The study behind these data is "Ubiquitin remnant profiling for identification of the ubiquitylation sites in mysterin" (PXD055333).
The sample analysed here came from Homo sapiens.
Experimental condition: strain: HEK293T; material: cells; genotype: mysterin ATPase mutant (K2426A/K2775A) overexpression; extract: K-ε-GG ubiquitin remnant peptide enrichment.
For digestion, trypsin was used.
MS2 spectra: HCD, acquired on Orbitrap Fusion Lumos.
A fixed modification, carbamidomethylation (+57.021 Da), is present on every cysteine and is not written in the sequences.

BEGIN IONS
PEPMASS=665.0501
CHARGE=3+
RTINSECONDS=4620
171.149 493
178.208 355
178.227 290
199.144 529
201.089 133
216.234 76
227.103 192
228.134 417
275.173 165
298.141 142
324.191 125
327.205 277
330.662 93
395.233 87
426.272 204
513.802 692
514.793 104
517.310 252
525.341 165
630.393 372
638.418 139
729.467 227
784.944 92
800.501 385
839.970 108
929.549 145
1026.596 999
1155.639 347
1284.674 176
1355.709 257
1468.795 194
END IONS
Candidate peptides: {"VVVQVLAEEPEAVLK(gg)GAK": "99%"}
Chemical formula: C89H153N23O28
Monoisotopic mass: 1992.1255 Da
Explained intensity: 84%
Backbone bonds with an ion: 13 of 17
Source protein: Fatty acid synthase (FASN, P49327)
Location: 1852-1869
Protein's organism: Homo sapiens
Neutral mass: 1992.128 Da
Residues whose order the peaks leave open: V3-Q4, G16-K18
Peaks accounted for: 171.149 -> a_2 | 199.144 -> b_2 | 201.089 -> int. AE | 227.103 -> int. EP | 228.134 -> int. VQ | 275.173 -> y_3 | 298.141 -> int. PEA | 327.205 -> int. VVQ | 426.272 -> b_4 | 513.802 -> y_9^2 | 517.310 -> y_4 | 525.341 -> b_5 | 630.393 -> y_5 | 638.418 -> b_6 | 729.467 -> y_6 | 800.501 -> y_7 | 929.549 -> y_8 | 1026.596 -> y_9 | 1155.639 -> y_10 | 1284.674 -> y_11 | 1355.709 -> y_12 | 1468.795 -> y_13